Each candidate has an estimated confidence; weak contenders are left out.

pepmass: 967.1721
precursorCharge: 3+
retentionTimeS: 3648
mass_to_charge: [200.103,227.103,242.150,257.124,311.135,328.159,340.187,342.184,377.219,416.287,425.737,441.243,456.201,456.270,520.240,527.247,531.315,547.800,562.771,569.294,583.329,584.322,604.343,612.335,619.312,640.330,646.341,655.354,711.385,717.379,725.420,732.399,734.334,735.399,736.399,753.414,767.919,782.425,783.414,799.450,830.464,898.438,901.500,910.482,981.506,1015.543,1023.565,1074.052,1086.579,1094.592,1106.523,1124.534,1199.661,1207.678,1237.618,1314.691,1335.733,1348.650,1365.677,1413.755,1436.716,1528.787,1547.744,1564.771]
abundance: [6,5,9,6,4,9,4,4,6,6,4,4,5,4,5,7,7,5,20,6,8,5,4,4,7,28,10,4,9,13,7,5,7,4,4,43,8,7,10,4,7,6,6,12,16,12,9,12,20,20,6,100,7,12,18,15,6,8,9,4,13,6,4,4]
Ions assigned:
m/z 200.10: internal QA
m/z 227.10: internal PE
m/z 242.15: internal LQ
m/z 257.12: internal QQ
m/z 328.16: internal QQA
m/z 340.19: b3
m/z 342.18: internal IPM
m/z 441.24: internal LQQA
m/z 527.25: internal PETQA
m/z 562.77: y10++
m/z 569.29: b5
m/z 583.33: internal PMLLQ
m/z 584.32: internal PMLLQ 13C
m/z 612.34: a6
m/z 619.31: y11++
m/z 640.33: b6
m/z 655.35: y6
m/z 711.39: internal PMLLQQ
m/z 725.42: a7
m/z 735.40: b7-H2O
m/z 753.41: b7
m/z 783.41: y7
m/z 898.44: y8
m/z 981.51: b9
m/z 1074.05: y19++
m/z 1094.59: b10
m/z 1106.52: y10-H2O
m/z 1124.53: y10
m/z 1207.68: b11
m/z 1237.62: y11
m/z 1335.73: b12
m/z 1348.65: y12-NH3
m/z 1365.68: y12
m/z 1436.72: y13
m/z 1547.74: y14-NH3
m/z 1564.77: y14
Peptide: LPETQAIPMLLQQAQLPEDQAQATHK
Reliability: 90%
Also possible: PLETQAIPMLLQQAQLPEDQAQATHK 10%
Modified residues: none | Monoisotopic mass: 2898.4909 Da | Mass error: +1.2 ppm | Matched intensity: 68% | Cleavages seen: 15 of 25 | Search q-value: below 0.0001 | From protein: Bifunctional protein PutA (putA, A0A6L9JJ78) | Protein's organism: Photorhabdus laumondii

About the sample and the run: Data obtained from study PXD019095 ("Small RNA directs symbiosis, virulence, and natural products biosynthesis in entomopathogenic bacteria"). Species: Photorhabdus laumondii. Enzymatic digestion was performed using trypsin. The measurements were made on Q Exactive.